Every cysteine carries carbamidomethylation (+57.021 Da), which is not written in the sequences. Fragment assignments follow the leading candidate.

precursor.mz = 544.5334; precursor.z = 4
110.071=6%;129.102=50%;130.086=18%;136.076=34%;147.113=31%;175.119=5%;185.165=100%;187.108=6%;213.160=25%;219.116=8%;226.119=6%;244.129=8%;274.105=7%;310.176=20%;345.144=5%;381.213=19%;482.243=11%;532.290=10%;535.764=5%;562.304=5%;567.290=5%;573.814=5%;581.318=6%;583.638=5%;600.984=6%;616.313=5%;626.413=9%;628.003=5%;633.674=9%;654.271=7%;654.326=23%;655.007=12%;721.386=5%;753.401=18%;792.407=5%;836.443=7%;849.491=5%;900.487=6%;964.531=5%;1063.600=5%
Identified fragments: 185.165: a2, 129.102: y1-H2O, 136.076: immonium Y, 147.113: y1, 213.160: b2, 310.176: y2, 381.213: y3, 130.086: y1-NH3, 244.129: int. DK, 274.105: int. DGT, 187.108: int. VS
Likeliest peptide: VIVDKYRDGTKM[+15.9949]VSADAYK (possible, 60%)
Precursor neutral mass: 2174.104 Da

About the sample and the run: Material from Homo sapiens was analysed. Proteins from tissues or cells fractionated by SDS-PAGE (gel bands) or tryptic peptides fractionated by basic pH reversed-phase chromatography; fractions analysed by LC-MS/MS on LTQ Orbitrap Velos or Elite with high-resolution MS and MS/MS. Recorded for this sample: clinical group: histologically normal; time: adult; material: frontal cortex; extract: basic reversed-phase peptide fractionation; method: basic reversed-phase fractionation, LTQ Orbitrap Elite; fraction: 17. Proteolysis: trypsin. The peptide ions were fragmented by HCD.